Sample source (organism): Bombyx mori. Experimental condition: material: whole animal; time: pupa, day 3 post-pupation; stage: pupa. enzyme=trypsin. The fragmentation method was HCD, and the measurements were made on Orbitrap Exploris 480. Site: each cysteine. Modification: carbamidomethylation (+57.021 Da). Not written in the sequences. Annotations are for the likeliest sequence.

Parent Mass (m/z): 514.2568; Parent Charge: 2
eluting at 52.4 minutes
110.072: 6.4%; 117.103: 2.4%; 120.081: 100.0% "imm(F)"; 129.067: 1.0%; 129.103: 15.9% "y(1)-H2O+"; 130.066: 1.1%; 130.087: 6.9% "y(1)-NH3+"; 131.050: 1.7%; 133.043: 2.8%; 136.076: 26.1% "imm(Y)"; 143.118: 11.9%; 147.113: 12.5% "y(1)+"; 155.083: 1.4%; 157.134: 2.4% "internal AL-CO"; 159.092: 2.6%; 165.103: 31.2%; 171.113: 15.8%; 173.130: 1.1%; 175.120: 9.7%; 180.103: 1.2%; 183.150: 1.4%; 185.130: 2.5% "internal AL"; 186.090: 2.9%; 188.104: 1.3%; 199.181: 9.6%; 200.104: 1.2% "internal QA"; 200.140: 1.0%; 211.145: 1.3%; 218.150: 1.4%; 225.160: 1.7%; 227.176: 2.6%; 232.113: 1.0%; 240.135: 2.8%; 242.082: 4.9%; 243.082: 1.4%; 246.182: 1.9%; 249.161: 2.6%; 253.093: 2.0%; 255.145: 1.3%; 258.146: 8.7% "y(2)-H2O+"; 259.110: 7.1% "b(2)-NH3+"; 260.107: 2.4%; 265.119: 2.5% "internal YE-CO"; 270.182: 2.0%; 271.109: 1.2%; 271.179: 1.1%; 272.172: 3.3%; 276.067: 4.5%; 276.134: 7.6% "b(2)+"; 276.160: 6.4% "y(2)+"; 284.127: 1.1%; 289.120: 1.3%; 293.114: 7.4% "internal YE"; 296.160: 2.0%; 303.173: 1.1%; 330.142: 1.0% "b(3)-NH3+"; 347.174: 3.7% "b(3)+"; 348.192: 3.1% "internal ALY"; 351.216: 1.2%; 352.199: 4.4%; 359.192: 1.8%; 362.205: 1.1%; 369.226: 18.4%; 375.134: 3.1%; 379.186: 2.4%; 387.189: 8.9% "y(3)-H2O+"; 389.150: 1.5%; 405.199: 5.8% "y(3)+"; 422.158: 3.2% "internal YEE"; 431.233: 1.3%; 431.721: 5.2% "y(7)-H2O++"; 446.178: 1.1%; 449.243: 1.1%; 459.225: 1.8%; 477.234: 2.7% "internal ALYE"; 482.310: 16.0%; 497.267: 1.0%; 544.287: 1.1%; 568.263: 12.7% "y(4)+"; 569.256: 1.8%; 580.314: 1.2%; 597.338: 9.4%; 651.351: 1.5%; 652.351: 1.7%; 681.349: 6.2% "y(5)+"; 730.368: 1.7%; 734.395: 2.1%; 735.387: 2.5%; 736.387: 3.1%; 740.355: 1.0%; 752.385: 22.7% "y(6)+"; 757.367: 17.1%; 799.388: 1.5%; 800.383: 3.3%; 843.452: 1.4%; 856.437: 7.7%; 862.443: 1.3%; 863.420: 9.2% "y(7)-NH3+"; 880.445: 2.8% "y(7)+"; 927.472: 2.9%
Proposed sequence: FQALYEEK
Confidence: almost certain, 99%
PTMs: none
Calculated mass: 1026.5022 Da
Cleavages seen: 7 of 7
Measured neutral mass: 1026.499 Da